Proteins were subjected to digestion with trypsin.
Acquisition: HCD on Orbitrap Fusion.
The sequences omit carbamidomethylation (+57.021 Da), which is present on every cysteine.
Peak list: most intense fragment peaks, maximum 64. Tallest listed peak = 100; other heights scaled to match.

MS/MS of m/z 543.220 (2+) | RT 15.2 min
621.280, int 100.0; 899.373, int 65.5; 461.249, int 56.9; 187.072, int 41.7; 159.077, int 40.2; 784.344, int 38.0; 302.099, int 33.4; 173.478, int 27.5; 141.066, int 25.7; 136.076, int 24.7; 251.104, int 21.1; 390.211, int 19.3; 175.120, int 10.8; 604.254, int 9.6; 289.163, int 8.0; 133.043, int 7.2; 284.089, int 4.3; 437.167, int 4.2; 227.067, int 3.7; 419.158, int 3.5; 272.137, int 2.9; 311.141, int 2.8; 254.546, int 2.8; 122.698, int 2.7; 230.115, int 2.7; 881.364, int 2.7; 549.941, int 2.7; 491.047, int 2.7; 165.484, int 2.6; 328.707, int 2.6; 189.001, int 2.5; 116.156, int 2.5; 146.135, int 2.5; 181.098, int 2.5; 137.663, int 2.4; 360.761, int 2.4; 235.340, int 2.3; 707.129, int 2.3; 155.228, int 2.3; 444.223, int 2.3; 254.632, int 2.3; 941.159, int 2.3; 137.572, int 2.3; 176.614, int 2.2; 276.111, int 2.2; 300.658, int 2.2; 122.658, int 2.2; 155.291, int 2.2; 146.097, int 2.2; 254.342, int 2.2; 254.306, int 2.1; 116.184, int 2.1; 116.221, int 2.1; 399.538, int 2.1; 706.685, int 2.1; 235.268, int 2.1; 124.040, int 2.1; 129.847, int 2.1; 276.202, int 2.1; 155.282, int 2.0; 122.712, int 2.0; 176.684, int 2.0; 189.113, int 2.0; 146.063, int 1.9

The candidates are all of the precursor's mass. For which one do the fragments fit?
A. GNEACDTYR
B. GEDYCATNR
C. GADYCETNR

Option B, GEDYCATNR. The matched b and y ions number 1 for A, 10 for B and 3 for C.

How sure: 0.99
Peaks accounted for:
133.043,immonium C(cam)
136.076,immonium Y
159.077,a2
175.120,y1
187.072,b2
272.137,y2-NH3
284.089,b3-H2O
289.163,y2
302.099,b3
311.141,y5++
390.211,y3
444.223,y4-NH3
461.249,y4
604.254,y5-NH3
621.280,y5
784.344,y6
881.364,y7-H2O
899.373,y7